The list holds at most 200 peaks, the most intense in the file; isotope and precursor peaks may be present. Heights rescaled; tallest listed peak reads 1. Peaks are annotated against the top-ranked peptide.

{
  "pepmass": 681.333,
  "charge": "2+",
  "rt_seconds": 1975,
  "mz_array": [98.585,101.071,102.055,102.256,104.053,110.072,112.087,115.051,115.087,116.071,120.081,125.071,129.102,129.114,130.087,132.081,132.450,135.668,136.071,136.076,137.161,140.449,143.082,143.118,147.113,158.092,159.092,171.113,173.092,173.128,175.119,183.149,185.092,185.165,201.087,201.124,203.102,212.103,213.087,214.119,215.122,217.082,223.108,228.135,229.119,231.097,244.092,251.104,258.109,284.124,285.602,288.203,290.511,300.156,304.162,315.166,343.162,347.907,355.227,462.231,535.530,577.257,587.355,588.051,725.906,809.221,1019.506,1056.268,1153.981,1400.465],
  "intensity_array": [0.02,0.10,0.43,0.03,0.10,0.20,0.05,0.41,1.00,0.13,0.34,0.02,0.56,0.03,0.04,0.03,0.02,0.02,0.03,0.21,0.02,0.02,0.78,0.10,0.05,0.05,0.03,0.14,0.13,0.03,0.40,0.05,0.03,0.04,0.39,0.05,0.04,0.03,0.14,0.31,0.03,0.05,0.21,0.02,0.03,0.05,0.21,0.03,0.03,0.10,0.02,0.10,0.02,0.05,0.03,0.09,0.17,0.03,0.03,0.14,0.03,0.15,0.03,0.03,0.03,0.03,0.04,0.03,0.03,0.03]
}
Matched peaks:
| m/z | ion |
|---|---|
| 175.119 | y1 |
| 304.162 | y2 |
| 462.231 | y4 |
| 577.257 | y5 |
| 1019.506 | y9 |
| 143.082 | b1 |
| 214.119 | b2 |
| 343.162 | b3 |
| 158.092 | y1-NH3 |
| 115.087 | a1 |
| 315.166 | a3 |
| 102.055 | imm E |
| 112.087 | imm R-NH3 |
| 129.114 | imm R |
| 215.122 | b2 M+1 |
Best match: (+43.01)-VAETELVDASER (confidence 0.90)
Modified residues: carbamylation on the N-terminus
Share of listed intensity explained: 44%
Order taken from the database: T4-V7, A9-S10

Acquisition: Digestion: trypsin. Mass spectrometer Q Exactive, fragmentation HCD.